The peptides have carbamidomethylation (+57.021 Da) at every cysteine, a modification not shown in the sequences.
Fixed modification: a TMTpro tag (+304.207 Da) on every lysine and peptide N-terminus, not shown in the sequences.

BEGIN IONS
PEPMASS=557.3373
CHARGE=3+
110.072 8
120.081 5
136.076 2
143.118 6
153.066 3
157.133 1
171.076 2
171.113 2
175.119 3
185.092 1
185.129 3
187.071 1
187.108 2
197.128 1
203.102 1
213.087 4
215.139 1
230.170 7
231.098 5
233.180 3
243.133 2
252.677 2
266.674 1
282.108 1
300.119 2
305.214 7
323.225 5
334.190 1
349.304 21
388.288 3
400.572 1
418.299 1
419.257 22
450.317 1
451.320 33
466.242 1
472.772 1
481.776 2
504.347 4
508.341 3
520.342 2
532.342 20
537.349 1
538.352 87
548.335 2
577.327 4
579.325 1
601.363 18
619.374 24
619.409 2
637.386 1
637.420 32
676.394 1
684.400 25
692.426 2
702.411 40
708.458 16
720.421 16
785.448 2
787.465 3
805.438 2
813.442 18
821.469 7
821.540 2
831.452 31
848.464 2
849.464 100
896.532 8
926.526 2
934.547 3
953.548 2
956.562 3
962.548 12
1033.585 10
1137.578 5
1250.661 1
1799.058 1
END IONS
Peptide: NISTELAVSK
Confidence: 99%
Mods: only the fixed ones
Chemical formula: C61[13C]14H130N14[15N]4O23
Calculated monoisotopic mass: 1668.9907 Da
Error: -0.4 ppm
Cleavages seen: 9 of 9
Protein match: Platelet endothelial cell adhesion molecule (PECAM1, A0A9F2QZG0)
Measured neutral mass: 1668.990 Da
Order taken from the database: none
Marked peaks: y1 +K (451.320) | y2 +S (538.352) | y3 +V (637.420) | y4 +A (708.458) | y5 +L (821.540) | b1 +N (419.257) | b2 +I (532.342) | b3 +S (619.374) | b4 +T (720.421) | b5 +E (849.464) | b6 +L (962.548) | b7 +A (1033.585) | y2-H2O (520.342) | y3-H2O (619.409) | b3-H2O (601.363) | b4-H2O (702.411) | b5-H2O (831.452) | a2 (504.347) | a4 (692.426) | a5 (821.469) | a6 (934.547) | internal-AV-CO (143.118) | internal-LA-CO (157.133) | internal-AV (171.113) | internal-LA (185.129) | internal-VS (187.108) | internal-TE-CO (203.102) | internal-TE-H2O (213.087) | internal-EL-CO (215.139) | internal-TE (231.098) | internal-EL (243.133) | tag ion (305.214)

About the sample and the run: Sample organism: Python bivittatus. The proteins had been digested by trypsin. Data acquired on Q Exactive HF-X. Fragment m/z values are singly charged equivalents where a charge could be assigned, and as recorded otherwise.